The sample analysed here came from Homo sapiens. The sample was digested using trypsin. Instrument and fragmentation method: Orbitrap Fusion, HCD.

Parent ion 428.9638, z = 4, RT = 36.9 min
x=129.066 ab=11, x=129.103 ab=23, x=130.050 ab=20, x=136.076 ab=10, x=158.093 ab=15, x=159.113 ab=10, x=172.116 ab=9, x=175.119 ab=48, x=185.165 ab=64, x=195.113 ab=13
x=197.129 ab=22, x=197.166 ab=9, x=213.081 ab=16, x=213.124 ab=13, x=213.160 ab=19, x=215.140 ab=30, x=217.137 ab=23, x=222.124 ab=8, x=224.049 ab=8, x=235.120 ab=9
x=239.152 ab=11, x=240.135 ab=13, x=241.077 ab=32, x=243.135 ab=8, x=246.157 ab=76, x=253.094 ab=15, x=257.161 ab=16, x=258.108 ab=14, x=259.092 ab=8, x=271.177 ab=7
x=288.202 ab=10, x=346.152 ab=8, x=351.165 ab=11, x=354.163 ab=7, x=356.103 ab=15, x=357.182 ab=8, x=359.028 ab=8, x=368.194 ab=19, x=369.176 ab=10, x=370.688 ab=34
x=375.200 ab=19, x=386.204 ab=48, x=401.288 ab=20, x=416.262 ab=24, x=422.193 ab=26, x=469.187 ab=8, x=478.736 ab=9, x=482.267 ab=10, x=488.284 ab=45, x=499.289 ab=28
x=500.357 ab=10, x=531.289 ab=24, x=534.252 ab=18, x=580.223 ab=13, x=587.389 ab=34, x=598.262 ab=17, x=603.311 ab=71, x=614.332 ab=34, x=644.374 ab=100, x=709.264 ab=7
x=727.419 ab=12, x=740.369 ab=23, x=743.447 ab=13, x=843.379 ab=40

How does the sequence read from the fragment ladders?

Precursor record: m/z 428.9638 | charge 4+ | neutral mass 1711.826 Da.

Starting from water plus a proton (19.018), the y series reads from the C-terminus:
y1 175.119: +156.101 = R
y2 246.157: +71.038 = A
y3 375.200: +129.043 = E
y4 488.284: +113.084 = L/I
y5 603.311: +115.027 = D
y6 740.369: +137.058 = H
y7 843.379: +103.010 = C
Gap between the last y ion and the whole peptide (MH+): 869.45 = residues not identified by this step

The b-ion series, read from the N-terminus, with a start of 1.007 (one proton):
b2 257.161: +256.154 = a gap that may be K + Q (this step gives no order)
b3 386.204: +129.043 = E
b4 499.289: +113.085 = L/I

From b 499.289, y 843.379 and the neutral mass: 371.17 = residues not identified by this step

Putting the steps together: [256.154]EL[371.17]CHDLEAR. This is not a full sequence. L is written for L/I.

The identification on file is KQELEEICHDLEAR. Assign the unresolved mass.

256.154 = KQ (calculated 256.154)
371.17 = EEI (calculated 371.169)
The peptide's calculated mass is 1711.820 Da.

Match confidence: 99%
Peak annotations:
ion	m/z
y2	246.157
y5	603.311
y1	175.119
b3	386.204
y4	488.284
y7	843.379
y6++	370.688
internal CH	241.077
internal EL-CO	215.140
b4	499.289
y7++	422.193
y6	740.369
y3	375.200
b3-H2O	368.194
y9-H2O++	534.252
b2	257.161
internal CH-CO	213.081
y1-NH3	158.093
internal CHD	356.103
internal HD	253.094
internal QE	258.108
b2-NH3	240.135
b2-H2O	239.152
b3-NH3	369.176
b4-NH3	482.267
y8++	478.736
internal EE	259.092
internal EL	243.135
internal ICHD	469.187
internal ICH	354.163